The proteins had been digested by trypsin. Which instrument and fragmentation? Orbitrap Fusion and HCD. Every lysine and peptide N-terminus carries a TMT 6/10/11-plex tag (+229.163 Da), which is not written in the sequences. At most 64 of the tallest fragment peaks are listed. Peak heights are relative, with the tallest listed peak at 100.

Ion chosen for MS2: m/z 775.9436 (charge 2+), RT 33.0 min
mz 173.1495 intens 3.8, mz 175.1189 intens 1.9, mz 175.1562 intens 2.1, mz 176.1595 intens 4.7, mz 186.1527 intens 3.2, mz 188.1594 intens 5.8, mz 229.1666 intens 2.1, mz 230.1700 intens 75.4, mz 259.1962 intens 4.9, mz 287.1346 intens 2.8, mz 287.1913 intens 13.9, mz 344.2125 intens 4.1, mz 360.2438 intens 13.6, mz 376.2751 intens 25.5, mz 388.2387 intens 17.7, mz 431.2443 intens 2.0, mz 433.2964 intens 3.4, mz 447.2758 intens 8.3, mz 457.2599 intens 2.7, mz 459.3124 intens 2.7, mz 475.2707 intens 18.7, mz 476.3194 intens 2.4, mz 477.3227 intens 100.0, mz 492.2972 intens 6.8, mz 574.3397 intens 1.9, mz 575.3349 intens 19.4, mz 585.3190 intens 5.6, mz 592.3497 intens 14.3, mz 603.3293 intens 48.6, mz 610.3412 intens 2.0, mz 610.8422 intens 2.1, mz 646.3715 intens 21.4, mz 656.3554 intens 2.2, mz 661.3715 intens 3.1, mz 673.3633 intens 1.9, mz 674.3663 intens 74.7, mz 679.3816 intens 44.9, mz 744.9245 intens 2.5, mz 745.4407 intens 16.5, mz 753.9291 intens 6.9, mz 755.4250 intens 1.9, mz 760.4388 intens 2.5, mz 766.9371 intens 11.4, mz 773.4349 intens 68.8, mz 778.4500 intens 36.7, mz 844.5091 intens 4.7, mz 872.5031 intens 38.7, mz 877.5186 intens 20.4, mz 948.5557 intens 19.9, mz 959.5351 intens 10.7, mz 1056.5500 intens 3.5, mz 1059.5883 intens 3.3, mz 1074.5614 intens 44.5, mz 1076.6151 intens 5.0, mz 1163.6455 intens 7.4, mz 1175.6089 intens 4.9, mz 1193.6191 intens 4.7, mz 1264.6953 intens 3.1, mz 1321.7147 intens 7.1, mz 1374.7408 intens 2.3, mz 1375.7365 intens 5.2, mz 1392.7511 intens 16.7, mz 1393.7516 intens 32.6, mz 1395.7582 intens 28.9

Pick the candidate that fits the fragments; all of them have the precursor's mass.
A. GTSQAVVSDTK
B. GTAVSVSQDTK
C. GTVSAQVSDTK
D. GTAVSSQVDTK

The peptide is GTSQAVVSDTK (A). Matched b and y ion counts: 20 for A, 10 for B, 15 for C and 10 for D.

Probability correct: 99%
Peak assignments: y2 at 477.3227 | tag ion at 230.1700 | b5 at 674.3663 | b6 at 773.4349 | b4 at 603.3293 | y4 at 679.3816 | b9 at 1074.5614 | b7 at 872.5031 | y5 at 778.4500 | y1 at 376.2751 | a5 at 646.3715 | y6 at 877.5186 | y7 at 948.5557 | a4 at 575.3349 | b3 at 475.2707 | b2 at 388.2387 | a6 at 745.4407 | y3 at 592.3497 | b1 at 287.1913 | a2 at 360.2438 | precursor-H2O(2+) at 766.9371 | b8 at 959.5351 | a3 at 447.2758 | y9 at 1163.6455 | b4-H2O at 585.3190 | y8 at 1076.6151 | b10 at 1175.6089 | a1 at 259.1962 | a7 at 844.5091 | b9-H2O at 1056.5500 | y8-NH3 at 1059.5883 | y4-H2O at 661.3715 | y10 at 1264.6953 | internal SQA at 287.1346 | b3-H2O at 457.2599 | y2-H2O at 459.3124 | y5-H2O at 760.4388 | b5-H2O at 656.3554 | b6-H2O at 755.4250 | y3-H2O at 574.3397